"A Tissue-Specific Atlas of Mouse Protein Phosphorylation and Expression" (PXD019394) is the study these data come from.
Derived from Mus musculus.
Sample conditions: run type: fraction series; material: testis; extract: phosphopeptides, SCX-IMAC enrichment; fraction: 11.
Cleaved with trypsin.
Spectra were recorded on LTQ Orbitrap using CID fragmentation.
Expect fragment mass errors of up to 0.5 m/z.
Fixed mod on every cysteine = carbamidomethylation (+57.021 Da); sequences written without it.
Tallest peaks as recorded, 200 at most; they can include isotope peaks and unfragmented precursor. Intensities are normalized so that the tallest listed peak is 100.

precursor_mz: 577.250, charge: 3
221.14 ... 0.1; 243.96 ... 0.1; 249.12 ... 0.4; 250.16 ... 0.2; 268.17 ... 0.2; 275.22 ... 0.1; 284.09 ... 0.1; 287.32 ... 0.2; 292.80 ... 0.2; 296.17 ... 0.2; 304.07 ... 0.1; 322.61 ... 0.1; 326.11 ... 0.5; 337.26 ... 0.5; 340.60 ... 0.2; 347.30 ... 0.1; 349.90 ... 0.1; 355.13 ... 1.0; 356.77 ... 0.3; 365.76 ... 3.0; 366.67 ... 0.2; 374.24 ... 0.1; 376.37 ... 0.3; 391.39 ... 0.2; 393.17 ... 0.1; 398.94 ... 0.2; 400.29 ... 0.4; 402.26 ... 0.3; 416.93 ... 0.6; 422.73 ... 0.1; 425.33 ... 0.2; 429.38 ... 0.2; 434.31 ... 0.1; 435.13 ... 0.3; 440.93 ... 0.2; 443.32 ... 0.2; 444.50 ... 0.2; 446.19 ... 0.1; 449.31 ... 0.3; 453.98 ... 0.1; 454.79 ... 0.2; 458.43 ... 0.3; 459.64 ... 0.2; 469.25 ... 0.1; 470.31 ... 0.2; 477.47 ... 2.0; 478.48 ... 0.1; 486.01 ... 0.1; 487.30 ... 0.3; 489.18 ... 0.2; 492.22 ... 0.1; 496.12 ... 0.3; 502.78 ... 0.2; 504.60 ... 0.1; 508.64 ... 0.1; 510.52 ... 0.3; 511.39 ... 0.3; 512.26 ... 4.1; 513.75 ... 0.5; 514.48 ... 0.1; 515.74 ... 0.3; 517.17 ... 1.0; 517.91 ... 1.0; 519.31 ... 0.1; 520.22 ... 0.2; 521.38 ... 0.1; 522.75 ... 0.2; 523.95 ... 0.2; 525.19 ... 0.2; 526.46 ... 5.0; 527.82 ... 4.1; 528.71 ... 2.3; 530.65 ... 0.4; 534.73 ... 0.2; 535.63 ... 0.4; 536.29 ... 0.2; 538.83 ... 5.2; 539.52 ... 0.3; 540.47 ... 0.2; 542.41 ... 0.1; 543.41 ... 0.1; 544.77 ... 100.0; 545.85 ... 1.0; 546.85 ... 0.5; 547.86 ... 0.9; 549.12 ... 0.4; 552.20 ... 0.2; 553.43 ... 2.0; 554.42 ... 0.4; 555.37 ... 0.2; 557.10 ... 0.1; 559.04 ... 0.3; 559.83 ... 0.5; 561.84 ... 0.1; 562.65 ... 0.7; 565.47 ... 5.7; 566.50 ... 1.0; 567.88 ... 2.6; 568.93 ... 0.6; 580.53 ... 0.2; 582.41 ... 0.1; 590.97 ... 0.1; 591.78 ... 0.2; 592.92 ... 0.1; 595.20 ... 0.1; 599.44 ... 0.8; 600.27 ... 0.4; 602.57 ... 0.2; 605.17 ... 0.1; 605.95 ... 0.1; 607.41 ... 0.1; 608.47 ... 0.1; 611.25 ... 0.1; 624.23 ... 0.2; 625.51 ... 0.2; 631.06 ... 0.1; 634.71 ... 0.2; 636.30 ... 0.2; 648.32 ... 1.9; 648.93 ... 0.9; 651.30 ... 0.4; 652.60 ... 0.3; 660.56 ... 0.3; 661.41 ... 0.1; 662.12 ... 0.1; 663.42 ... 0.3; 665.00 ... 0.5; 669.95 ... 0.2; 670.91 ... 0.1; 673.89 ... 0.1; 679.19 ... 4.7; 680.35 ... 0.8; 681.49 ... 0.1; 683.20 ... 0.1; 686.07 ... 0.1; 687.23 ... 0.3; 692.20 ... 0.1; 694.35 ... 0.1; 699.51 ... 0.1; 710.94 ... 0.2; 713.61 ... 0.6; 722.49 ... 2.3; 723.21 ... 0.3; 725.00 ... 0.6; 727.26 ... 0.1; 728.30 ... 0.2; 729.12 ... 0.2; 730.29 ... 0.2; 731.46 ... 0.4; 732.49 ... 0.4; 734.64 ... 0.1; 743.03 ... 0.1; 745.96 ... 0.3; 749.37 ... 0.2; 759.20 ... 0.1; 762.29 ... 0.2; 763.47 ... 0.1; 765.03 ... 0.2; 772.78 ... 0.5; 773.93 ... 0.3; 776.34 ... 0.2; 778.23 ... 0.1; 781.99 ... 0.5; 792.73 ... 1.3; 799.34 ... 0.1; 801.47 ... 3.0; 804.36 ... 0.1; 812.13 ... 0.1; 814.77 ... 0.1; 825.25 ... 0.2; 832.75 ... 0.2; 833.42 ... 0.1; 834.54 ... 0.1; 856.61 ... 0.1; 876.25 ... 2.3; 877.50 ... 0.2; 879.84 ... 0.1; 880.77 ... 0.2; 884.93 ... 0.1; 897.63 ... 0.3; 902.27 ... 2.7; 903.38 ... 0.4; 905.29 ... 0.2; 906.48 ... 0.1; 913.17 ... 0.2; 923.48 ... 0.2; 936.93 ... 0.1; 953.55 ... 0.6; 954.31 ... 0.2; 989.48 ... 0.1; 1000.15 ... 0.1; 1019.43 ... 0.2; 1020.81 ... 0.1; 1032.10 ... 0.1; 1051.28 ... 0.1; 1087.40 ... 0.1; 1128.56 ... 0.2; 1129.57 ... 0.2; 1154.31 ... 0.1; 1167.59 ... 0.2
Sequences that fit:
1) (-17.03)-QRS(+79.97)PFPGS(+79.97)PEQTKK | very likely, 85%
Formula: C69H110N20O28P2
Cleavages seen: 2 of 13
Protein match: tRNA (guanine-N(7)-)-methyltransferase non-catalytic subunit WDR4 (Wdr4, Q9EP82)
Organism: Mus musculus
Residues whose order the peaks leave open: Q1-F5, P6-S8, P9-K14
Assignments:
365.76,y(6)^2
526.46,y(9)^2
544.77,p-H3PO4^3
902.27,b(8)-H3PO4
903.38,b(8)-H3PO4 13C